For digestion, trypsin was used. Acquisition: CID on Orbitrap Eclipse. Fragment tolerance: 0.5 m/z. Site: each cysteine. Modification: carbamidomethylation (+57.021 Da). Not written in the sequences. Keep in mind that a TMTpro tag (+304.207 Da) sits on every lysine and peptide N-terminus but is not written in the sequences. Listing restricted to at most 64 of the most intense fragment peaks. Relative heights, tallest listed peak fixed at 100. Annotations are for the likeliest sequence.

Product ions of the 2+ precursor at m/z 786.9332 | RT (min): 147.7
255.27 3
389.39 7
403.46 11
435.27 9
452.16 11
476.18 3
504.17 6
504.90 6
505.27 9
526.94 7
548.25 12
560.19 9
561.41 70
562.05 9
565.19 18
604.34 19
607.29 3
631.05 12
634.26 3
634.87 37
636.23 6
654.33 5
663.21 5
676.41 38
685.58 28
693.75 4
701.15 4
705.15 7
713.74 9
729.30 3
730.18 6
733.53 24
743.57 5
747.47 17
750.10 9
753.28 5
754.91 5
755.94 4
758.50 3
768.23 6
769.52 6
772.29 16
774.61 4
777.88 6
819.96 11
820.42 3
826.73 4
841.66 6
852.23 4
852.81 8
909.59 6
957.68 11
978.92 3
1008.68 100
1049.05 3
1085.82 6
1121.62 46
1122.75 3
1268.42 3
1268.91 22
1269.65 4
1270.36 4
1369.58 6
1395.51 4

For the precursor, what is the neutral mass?
It comes to 1571.852 Da, via (m/z − 1.00728) × 2.

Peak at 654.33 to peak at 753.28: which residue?
The residue matching the gap of 98.95 is valine (V), residue mass 99.07.

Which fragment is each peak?
y5+	565.19
y8+	820.42
b3+	654.33
b4+	753.28
b6+	909.59
b7+	1008.68
b9+	1268.91
b10+	1369.58
y4-NH3+	435.27
y5-NH3+	548.25
b3-H2O+	636.23
y4+ or b1+	452.16
y11+ or b8+	1121.62
prec-H2O++	777.88

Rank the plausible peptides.
FSDVVGVIFTNA
Probability: 0.98

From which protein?
ABC-type organic anion transporter ABCA8A (Abca8a, Q8K442), residues 121 to 132.

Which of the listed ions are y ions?
y5 and y8.

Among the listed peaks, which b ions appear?
b3, b4, b6, b7, b9 and b10.